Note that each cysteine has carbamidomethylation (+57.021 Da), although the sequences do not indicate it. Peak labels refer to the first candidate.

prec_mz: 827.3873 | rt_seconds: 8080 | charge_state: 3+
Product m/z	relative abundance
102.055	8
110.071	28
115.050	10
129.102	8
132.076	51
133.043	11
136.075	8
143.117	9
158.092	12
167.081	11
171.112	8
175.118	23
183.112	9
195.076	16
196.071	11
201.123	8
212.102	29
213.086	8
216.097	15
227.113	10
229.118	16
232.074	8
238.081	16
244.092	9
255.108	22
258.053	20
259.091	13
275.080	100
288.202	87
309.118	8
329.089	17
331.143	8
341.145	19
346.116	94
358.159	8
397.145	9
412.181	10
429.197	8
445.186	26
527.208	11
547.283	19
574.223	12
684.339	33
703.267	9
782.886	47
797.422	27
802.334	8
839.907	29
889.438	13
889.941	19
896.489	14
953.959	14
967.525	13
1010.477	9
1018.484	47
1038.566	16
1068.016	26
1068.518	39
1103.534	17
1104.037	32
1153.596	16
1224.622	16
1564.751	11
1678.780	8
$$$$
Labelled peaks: 102.055 -> imm(E), 110.071 -> imm(H), 133.043 -> imm(C(cam)), 143.117 -> internal AV-CO, 158.092 -> y1-NH3, 171.112 -> internal AV, 175.118 -> y1, 201.123 -> internal VE-CO, 212.102 -> internal NP, 216.097 -> internal NE-CO, 229.118 -> internal VE, 232.074 -> internal CA, 244.092 -> internal NE, 258.053 -> b2-NH3, 259.091 -> internal EE, 275.080 -> b2, 288.202 -> y2, 329.089 -> b3-NH3, 331.143 -> internal CAV, 341.145 -> internal PNE, 346.116 -> b3, 358.159 -> internal VEE, 397.145 -> internal HGSD, 412.181 -> internal PNEA, 429.197 -> internal AVEE, 445.186 -> b4, 527.208 -> internal PNEAD, 547.283 -> y5, 574.223 -> b5, 684.339 -> y6, 703.267 -> b6, 782.886 -> y15++, 797.422 -> y7, 802.334 -> b7, 839.907 -> y16++, 889.438 -> y17++, 889.941 -> y17++ iso1, 896.489 -> y8, 953.959 -> y18++, 967.525 -> y9, 1018.484 -> y19++, 1038.566 -> y10, 1068.016 -> y20++, 1068.518 -> y20++ iso1, 1103.534 -> y21++, 1104.037 -> y21++ iso1, 1153.596 -> y11, 1224.622 -> y12, 1564.751 -> y15
Best match: NCAVEEVNPNEADAAVIHGSDLR, probability 0.99
Precursor error: +0.1 ppm
Matched intensity: 84%
Protein match: Sodium/potassium-transporting ATPase subunit alpha (bma-eat-6, A0A0K0J331)
Location: 638-660
Protein's organism: Brugia malayi
Residues whose order the peaks leave open: N1-C2, P9-E11, G19-D21

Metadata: The sample analysed here came from Brugia malayi. Recorded for this sample: material: whole worms; time: adult male; treatment: PNGase F deglycosylation in 18O water; extract: total tryptic peptides (no enrichment). The proteins had been digested by trypsin. Data acquired on Q Exactive.